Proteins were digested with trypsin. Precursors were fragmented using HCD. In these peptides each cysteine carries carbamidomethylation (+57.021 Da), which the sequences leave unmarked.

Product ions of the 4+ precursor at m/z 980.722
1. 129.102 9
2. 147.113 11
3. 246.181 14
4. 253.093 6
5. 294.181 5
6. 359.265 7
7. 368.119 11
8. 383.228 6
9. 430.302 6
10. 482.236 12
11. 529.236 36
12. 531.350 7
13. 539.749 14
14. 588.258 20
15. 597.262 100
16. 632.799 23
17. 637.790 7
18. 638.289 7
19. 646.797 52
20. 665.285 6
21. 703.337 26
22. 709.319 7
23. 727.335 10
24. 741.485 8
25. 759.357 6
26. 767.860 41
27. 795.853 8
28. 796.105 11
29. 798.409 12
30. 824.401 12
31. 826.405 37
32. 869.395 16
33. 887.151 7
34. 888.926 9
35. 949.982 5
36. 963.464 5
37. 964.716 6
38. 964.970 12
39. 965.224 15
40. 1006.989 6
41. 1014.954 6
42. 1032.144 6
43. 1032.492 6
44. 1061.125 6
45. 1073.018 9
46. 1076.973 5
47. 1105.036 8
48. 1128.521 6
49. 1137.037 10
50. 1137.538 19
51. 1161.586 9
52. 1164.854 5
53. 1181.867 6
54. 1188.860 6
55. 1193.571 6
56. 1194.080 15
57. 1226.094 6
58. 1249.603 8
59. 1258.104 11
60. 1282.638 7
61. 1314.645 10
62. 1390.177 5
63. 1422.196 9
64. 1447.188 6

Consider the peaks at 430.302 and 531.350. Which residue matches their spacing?
The interval measures 101.048 and matches threonine (T), residue mass 101.048.

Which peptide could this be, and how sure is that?
EQRDPTVHDDVLELEMDELNRHECM(ox)APLTALVK, very likely, 85%; alternatively EQRDPTVHDDVLELEM(ox)DELNRHECMAPLTALVK, long shot, 10%
Positional isomers that this scan does not fully resolve.

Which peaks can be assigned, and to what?
y1-H2O+ at 129.102, y1+ at 147.113, y2+ at 246.181, HD internal at 253.093, y3+ at 359.265, HDD internal at 368.119, APLT internal at 383.228, y4+ at 430.302, b8++ at 482.236, b4+ at 529.236, y5+ at 531.350, b9++ at 539.749, b10-H2O++ at 588.258, b10++ at 597.262, b11-H2O++ at 637.790, b11-NH3++ at 638.289, b11++ at 646.797, PTVHDD internal at 665.285, b12++ at 703.337, b6+ at 727.335, y7+ at 741.485, b13++ at 767.860, a7+ at 798.409, b14++ at 824.401, b7+ at 826.405, b15++ at 888.926, b8+ at 963.464, prec-CH4SO++++ at 964.716, prec-CH4SO++++ isotope at 964.970, prec-CH4SO++++ 2nd isotope at 965.224, y17++ at 1006.989, y19-CH4SO++ at 1105.036, y19-NH3++ at 1128.521, y19++ at 1137.037, y19++ isotope at 1137.538, y20-CH4SO++ at 1161.586, y20++ at 1193.571, y20++ isotope at 1194.080, y21++ at 1258.104, y22-CH4SO++ at 1282.638, y22++ at 1314.645